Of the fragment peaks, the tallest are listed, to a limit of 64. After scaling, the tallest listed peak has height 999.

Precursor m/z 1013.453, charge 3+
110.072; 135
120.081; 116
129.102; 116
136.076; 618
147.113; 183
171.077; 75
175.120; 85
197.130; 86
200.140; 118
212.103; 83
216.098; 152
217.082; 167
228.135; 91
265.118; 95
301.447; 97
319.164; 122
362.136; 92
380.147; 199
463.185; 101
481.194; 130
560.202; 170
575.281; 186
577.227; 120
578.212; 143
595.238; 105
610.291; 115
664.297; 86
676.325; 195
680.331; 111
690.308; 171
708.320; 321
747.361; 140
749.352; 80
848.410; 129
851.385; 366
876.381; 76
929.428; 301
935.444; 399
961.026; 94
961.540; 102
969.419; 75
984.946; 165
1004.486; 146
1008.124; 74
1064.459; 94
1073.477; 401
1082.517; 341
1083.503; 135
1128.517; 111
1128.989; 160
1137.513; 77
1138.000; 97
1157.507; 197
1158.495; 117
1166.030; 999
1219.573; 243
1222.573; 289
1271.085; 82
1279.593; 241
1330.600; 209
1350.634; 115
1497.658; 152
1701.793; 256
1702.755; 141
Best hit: TDYTNLGQC(cam)QGVGFFMHFSTATGAQGDK (99%)
Modified residues: carbamidomethylation on C9
Calculated monoisotopic mass: 3037.3335 Da
Matched intensity: 84%
Cleavages seen: 20 of 27
Protein match: Meprin A subunit (mep1ba, B8JKC0)
Species: Danio rerio
Neutral mass: 3037.337 Da
Labelled peaks: {"imm H": 110.072, "imm F": 120.081, "y1-H2O": 129.102, "imm Y": 136.076, "y1": 147.113, "int NL-CO": 200.140, "int TN": 216.098, "b2": 217.082, "int NL": 228.135, "int YT": 265.118, "y3": 319.164, "b3-H2O": 362.136, "b3": 380.147, "b4-H2O": 463.185, "b4": 481.194, "y6": 575.281, "b5-H2O": 577.227, "b5-NH3": 578.212, "b5": 595.238, "y12(2+)": 610.291, "y7": 676.325, "a6": 680.331, "b6-H2O": 690.308, "b6": 708.320, "y8": 747.361, "y14(2+)": 749.352, "y9": 848.410, "y16(2+)": 851.385, "b8-NH3": 876.381, "y18(2+)": 929.428, "y10": 935.444, "y19-NH3(2+)": 984.946, "y20-H2O(2+)": 1064.459, "y20(2+)": 1073.477, "y11": 1082.517, "y21-H2O(2+)": 1128.517, "y21-NH3(2+)": 1128.989, "y21(2+)": 1137.513, "b20-NH3(2+)": 1138.000, "y22-NH3(2+)": 1157.507, "y22(2+)": 1166.030, "y12": 1219.573, "y23(2+)": 1222.573, "y24-NH3(2+)": 1271.085, "y24(2+)": 1279.593, "y13": 1350.634, "y14": 1497.658, "y16": 1701.793}

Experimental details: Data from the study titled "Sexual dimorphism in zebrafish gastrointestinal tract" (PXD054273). Sample from Danio rerio. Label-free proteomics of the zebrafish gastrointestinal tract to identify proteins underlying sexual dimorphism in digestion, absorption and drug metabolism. Proteolytic enzyme: trypsin. Peptides were fragmented with HCD and the spectra were recorded on Q Exactive HF.